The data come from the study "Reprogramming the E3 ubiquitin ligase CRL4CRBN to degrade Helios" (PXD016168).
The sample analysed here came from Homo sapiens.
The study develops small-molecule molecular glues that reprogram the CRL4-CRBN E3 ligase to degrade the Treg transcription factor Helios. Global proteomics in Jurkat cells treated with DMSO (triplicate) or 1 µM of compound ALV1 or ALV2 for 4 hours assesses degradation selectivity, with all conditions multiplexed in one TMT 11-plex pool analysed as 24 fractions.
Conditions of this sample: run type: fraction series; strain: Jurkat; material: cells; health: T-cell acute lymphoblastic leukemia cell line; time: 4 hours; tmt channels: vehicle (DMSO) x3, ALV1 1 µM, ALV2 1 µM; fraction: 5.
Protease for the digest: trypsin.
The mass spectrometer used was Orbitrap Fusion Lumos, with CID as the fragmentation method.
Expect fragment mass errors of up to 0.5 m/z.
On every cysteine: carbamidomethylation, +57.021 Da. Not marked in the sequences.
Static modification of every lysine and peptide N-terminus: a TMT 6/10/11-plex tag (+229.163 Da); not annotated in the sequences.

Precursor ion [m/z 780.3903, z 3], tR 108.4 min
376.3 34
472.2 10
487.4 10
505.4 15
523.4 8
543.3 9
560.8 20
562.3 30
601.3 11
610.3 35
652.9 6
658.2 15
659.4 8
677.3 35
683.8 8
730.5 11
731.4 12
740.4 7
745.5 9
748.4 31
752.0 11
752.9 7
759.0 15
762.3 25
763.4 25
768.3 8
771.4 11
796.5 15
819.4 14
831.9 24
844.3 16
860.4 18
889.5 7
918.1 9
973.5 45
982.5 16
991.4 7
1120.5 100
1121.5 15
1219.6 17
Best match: LCDLEIM(+15.99)PSSEAADGEK (99%)
Modifications: oxidation on M7 | Formula: C92[13C]8H165N21[15N]2O36S2 | Calculated mass: 2338.1438 Da | Share of listed intensity explained: 73% | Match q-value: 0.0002 | Protein match: GRIP and coiled-coil domain-containing protein 1 (GCC1, Q96CN9) | Position in protein: 459-475 | Observed mass: 2338.149 Da | Order not shown by the fragments: L1-E5, P8-S9, S10-E11
Annotated peaks:
376.3 34 y1
472.2 10 ?
487.4 10 y2-H2O or b6(2+)
505.4 15 y2
523.4 8 ?
543.3 9 ?
560.8 20 b7(2+)
562.3 30 y3
601.3 11 ?
610.3 35 y10(2+)
652.9 6 b9(2+)
658.2 15 ?
659.4 8 ?
677.3 35 y4
683.8 8 y11(2+)
730.5 11 y5-H2O
731.4 12 ?
740.4 7 y12(2+)
745.5 9 ?
748.4 31 y5
752.0 11 b11-H2O(2+)
752.9 7 ?
759.0 15 ?
762.3 25 ?
763.4 25 ?
768.3 8 ?
771.4 11 ?
796.5 15 b12(2+)
819.4 14 y6
831.9 24 b13(2+)
844.3 16 ?
860.4 18 b5
889.5 7 b14(2+)
918.1 9 b15(2+)
973.5 45 b6
982.5 16 b16(2+)
991.4 7 ?
1120.5 100 b7
1121.5 15 b7+i
1219.6 17 y10